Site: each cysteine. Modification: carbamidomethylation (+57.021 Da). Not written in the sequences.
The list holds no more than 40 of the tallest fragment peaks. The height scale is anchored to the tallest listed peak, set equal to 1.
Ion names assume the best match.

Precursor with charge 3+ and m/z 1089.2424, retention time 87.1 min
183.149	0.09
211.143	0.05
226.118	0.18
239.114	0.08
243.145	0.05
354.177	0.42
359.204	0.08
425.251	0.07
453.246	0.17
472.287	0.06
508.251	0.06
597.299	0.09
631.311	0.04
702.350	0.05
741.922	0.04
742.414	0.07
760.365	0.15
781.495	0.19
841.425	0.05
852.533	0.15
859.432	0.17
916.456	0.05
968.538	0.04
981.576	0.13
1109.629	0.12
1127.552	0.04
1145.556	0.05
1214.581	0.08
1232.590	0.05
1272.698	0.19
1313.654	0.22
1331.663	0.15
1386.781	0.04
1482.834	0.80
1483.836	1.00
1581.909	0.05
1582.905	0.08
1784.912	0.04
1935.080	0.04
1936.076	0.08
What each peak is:
mz,ion
359.204,y3
472.287,y4
781.495,y7
852.533,y8
981.576,y9
1109.629,y10
1272.698,y11
1482.834,y13
741.922,y13++
1581.909,y14
1935.080,y17
239.114,b2
597.299,b6
760.365,b7
859.432,b8
916.456,b9
1145.556,b12
1232.590,b13
1331.663,b14
508.251,b5-H2O
841.425,b8-H2O
1127.552,b12-H2O
1214.581,b13-H2O
1313.654,b14-H2O
183.149,int(PI-CO)
211.143,int(PI)
226.118,int(PQ)
354.177,int(PQQ)
453.246,int(VPQQ)
631.311,int(PIYQE)
702.350,int(PIYQEA)
1483.836,y13 isotope
1582.905,y14 isotope
1936.076,y17 isotope
Call: THTSVAYVGGTASVPQQVPIYQEAPVILSPR 99%
Elemental formula: C147H233N39O45; Precursor error: -2.7 ppm; Intensity explained: 94%; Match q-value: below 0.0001

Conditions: Species of origin: Toxoplasma gondii ME49. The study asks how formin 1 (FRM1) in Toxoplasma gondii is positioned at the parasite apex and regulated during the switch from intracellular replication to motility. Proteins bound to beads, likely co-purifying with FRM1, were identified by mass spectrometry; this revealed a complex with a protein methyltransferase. Conditions of this sample: strain: ME49; extract: in-gel tryptic digest. Digestion protease: trypsin. The instrument was Orbitrap Eclipse.